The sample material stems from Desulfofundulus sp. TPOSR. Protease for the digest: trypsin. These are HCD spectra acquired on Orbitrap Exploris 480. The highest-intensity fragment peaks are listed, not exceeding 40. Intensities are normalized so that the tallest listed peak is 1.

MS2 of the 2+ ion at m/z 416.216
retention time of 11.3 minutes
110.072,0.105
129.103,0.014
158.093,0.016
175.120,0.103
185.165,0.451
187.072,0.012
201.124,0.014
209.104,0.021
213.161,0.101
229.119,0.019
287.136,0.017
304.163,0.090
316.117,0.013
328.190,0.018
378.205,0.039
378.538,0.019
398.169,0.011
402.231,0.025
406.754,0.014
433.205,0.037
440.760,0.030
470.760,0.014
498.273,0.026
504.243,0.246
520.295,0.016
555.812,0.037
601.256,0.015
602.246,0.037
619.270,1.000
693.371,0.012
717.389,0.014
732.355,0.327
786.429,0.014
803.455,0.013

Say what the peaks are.
619.27,y5
185.17,a2
732.36,y6
504.24,y4
175.12,y1
213.16,b2
304.16,y2
602.25,y5-17
433.21,y3
229.12,LD internal
328.19,b3
287.14,y2-17
158.09,y1-17
601.26,y5-18
201.12,LD-28 internal
316.12,DAE internal
187.07,DA internal

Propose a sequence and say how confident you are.
#1 VLDAEER: 0.99

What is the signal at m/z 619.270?
m/z 619.270 represents y5, namely the last 5 residues (DAEER), charge 1+.

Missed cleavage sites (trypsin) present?
No site was missed.